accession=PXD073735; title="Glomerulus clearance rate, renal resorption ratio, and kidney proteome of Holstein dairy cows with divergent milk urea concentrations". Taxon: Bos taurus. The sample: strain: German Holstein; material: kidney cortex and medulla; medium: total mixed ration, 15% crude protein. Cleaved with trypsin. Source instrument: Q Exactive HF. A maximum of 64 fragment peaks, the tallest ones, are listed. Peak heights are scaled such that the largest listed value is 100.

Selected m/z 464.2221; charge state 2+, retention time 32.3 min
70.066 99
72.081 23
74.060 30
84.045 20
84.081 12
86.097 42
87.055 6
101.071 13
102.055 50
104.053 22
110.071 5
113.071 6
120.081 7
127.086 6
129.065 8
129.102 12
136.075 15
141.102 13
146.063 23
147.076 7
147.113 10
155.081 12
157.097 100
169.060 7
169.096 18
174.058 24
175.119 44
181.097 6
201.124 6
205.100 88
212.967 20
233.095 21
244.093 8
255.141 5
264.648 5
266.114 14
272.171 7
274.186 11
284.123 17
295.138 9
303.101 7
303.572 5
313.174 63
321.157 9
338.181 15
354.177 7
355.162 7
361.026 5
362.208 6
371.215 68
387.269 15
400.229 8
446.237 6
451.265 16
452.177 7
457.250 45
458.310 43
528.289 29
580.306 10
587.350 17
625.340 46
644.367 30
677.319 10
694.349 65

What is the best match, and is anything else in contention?
[+42.0106]-MEPAGGAPR (almost certain)

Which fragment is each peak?
70.066: imm(P)
313.174: y7++
102.055: imm(E)
625.340: y7+
457.250: y5+
175.119: y1+
528.289: y6+
174.058: b1+
146.063: a1+
104.053: imm(M)
84.045: imm(E-H2O)
400.229: y4+
272.171: y2+
355.162: internal EPAG
354.177: internal PAGGA
303.101: b2+
264.648: y6++
Another precursor seems to contribute: EGPGEAIVR/2 at m/z 464.25, with y2+ 274.186, b3+ 284.123, y3+ 387.269, y4+ 458.310, y5+ 587.350, y6+ 644.367